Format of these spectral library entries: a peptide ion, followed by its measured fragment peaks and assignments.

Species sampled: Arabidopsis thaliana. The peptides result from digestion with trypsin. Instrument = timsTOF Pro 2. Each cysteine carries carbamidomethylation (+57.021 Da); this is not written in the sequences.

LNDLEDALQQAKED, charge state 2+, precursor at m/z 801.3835
  209.094[13.5%]
  226.008[10.8%]
  282.117[12.2%]
  343.162[43.4%] = b3
  391.183[32.4%] = y3
  411.221[14.5%]
  429.201[10.0%]
  439.221[14.3%] = b4-NH3
  456.249[35.3%] = b4
  462.223[46.2%] = y4
  472.208[11.9%]
  473.191[16.4%]
  481.252[10.4%]
  531.828[18.6%]
  571.293[11.4%]
  572.267[28.1%] = y5-H2O
  574.257[11.4%]
  583.691[12.9%]
  585.288[66.0%] = b5
  590.277[24.1%] = y5
  597.787[13.9%]
  602.236[16.0%]
  613.307[11.4%]
  614.301[18.3%]
  630.270[12.1%]
  641.232[10.0%]
  659.270[16.6%]
  690.851[10.2%]
  692.361[10.0%]
  699.384[18.4%]
  701.305[10.6%] = y6-NH3
  702.315[16.1%]
  716.404[10.4%]
  726.367[11.4%] = b13-NH3²⁺
  734.861[18.9%] = b13²⁺
  736.313[13.4%]
  745.369[18.7%]
  750.410[13.8%]
  753.348[24.8%] = b7-H2O
  755.329[18.4%]
  771.349[19.5%] = b7
  776.327[14.7%]
  792.880[44.4%] = p-NH3²⁺
  792.907[9.9%]
  794.388[22.3%]
  805.365[10.6%]
  831.420[12.9%] = y7
  868.417[12.6%]
  884.433[14.2%] = b8
  885.451[15.4%]
  902.455[32.0%] = y8
  913.424[12.1%]
  1012.489[16.9%] = b9
  1017.480[58.4%] = y9
  1140.555[18.3%] = b10
  1146.523[50.9%] = y10
  1241.613[10.5%] = y11-H2O
  1259.609[10.1%] = y11
  1374.641[10.9%] = y12
  1434.655[46.9%]
  1486.759[32.9%]
  1556.738[25.1%]
  1601.758[100.0%] = p
  1601.793[92.9%]
Posterior probability: 99%